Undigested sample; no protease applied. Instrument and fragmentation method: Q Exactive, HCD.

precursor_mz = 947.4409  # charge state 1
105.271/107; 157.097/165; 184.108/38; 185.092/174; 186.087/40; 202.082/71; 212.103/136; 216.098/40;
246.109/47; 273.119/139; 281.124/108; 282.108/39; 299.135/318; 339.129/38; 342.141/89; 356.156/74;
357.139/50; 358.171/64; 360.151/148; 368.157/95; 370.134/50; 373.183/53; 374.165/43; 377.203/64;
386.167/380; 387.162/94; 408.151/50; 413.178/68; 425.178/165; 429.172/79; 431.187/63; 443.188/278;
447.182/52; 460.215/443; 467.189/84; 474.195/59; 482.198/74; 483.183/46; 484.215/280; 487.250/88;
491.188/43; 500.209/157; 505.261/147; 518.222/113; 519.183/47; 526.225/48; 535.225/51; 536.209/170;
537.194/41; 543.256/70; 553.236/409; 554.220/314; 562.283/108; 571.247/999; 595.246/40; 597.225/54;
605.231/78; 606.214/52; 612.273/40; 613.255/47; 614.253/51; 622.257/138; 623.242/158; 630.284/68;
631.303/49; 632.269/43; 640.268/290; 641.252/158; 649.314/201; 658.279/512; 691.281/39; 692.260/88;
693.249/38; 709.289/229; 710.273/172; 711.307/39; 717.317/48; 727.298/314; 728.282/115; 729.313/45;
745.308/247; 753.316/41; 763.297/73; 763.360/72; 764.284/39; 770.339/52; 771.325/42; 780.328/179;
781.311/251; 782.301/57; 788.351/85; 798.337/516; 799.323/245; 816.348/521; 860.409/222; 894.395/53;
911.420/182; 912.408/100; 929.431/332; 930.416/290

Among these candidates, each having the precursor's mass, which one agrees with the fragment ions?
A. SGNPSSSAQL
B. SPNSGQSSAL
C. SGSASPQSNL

Answer: B, SPNSGQSSAL.

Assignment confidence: secure, 99%
Peak assignments: 157.10 (a2+); 184.11 (int PN-CO); 185.09 (b2+); 186.09 (int GQ); 202.08 (int NS); 212.10 (int PN); 216.10 (int QS); 246.11 (int SSA); 273.12 (int SGQ); 299.14 (b3+); 356.16 (int PNSG); 358.17 (a4+); 360.15 (int SGQS); 374.17 (int QSSA); 377.20 (y4+); 386.17 (b4+); 387.16 (int NSGQ); 425.18 (b5-H2O+); 443.19 (b5+); 484.22 (int PNSGQ); 487.25 (y5-H2O+); 505.26 (y5+); 543.26 (a6+); 553.24 (b6-H2O+); 554.22 (b6-NH3+); 562.28 (y6+); 571.25 (b6+); 630.28 (a7+); 631.30 (y7-H2O+); 640.27 (b7-H2O+); 641.25 (b7-NH3+); 649.31 (y7+); 658.28 (b7+); 717.32 (a8+); 727.30 (b8-H2O+); 728.28 (b8-NH3+); 745.31 (b8+); 763.36 (y8+); 788.35 (a9+); 798.34 (b9-H2O+); 799.32 (b9-NH3+); 816.35 (b9+); 860.41 (y9+); 929.43 (p-H2O+); 930.42 (p-NH3+)